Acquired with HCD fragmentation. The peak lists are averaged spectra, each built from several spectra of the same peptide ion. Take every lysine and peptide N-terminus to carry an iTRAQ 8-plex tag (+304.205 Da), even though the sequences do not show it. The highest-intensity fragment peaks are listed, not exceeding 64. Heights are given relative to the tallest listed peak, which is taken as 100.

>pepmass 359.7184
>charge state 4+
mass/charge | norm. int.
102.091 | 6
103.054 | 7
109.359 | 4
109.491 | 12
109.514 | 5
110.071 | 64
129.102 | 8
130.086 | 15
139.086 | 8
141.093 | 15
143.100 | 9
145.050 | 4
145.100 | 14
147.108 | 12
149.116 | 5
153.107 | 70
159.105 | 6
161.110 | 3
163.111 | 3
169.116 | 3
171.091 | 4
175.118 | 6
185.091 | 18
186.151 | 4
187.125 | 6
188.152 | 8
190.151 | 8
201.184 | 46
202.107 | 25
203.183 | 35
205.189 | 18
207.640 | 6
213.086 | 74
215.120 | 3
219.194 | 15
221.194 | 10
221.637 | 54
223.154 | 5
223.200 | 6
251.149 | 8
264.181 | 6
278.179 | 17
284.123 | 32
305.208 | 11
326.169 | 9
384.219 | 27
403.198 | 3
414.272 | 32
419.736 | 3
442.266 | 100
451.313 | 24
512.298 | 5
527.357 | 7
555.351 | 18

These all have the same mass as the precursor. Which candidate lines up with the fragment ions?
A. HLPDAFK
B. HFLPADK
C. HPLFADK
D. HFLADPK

Choose A, HLPDAFK. A count of matched b and y ions gives 7 for A, 3 for B, 3 for C and 3 for D.

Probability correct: 99%
Labelled peaks: b1 (442.266) | Imm-H (110.071) | b1^2 (221.637) | internal-PDA (284.123) | a1 (414.272) | b4^2 (384.219) | y1 (451.313) | b2 (555.351) | b2^2 (278.179) | tag ion (305.208) | internal-LPD (326.169) | a2 (527.357) | b5^2 (419.736)